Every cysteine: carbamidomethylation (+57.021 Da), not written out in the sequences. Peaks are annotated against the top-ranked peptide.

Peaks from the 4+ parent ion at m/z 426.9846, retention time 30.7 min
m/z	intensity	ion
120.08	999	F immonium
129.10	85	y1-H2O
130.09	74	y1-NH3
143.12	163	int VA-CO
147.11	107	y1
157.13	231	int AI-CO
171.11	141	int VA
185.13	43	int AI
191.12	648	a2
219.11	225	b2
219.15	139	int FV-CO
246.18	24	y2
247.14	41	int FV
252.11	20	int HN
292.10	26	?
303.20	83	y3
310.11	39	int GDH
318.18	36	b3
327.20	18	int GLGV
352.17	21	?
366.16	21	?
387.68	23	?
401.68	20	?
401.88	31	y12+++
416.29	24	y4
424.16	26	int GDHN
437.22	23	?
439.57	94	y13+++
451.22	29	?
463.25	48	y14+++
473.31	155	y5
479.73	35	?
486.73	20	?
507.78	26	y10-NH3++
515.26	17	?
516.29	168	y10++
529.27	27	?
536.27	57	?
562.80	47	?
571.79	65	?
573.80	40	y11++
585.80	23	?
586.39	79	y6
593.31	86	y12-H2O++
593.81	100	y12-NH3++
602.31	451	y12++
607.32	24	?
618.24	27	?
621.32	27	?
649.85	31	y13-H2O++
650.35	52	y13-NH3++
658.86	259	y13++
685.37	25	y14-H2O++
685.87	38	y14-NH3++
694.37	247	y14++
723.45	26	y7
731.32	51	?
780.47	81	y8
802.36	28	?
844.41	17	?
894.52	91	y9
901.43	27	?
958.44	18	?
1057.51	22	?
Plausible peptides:
1. AFVAIGDHNGHIGLGVK | confident
Elemental formula: C77H121N23O21 | Calculated monoisotopic mass: 1703.9107 Da | Error: -0.8 ppm | Share of listed intensity explained: 88% | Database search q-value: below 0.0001 | Observed mass: 1703.909 Da | Order not shown by the fragments: A1-F2

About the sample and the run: In terms of species, the sample is from Nezara viridula. Salivary glands from four mature females dissected, crushed and sonicated in extraction buffer; reduced, alkylated, cleaned up with a 2D Clean-Up Kit, digested in solution with trypsin; LC-MS/MS on Q Exactive Plus, positive ion mode. Sample conditions: material: salivary glands; sex and stage: mature female; extract: soluble protein extract, trypsin digest. The protease here was trypsin. Instrument | Q Exactive Plus.